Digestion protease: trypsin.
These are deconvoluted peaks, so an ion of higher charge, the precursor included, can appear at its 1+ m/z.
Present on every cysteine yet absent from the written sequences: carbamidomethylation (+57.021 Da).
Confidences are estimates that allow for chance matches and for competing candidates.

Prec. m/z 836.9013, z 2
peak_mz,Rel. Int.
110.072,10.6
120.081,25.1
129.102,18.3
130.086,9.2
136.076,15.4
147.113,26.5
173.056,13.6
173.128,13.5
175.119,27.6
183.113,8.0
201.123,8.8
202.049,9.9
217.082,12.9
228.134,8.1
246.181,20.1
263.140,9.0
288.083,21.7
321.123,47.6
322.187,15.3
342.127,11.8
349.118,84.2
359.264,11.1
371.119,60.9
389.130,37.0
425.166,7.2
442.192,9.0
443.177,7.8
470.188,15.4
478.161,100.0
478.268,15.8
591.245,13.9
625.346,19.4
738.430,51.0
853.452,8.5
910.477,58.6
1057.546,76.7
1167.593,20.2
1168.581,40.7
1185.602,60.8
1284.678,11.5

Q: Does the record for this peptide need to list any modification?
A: Modifications to report: none.

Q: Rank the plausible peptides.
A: DGDTVQFGDIFGVFR - 99%

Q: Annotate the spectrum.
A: imm(F) (120.081), b2 (173.056), int. TV-CO (173.128), y1 (175.119), int. TV-H2O (183.113), int. TV (201.123), int. DT (217.082), int. VQ (228.134), b3 (288.083), y2 (322.187), b4-H2O (371.119), b4 (389.130), b5-H2O (470.188), y5 (625.346), y6 (738.430), y7 (853.452), y8 (910.477), y9 (1057.546), y10-H2O (1167.593), y10-NH3 (1168.581), y10 (1185.602), y11 (1284.678)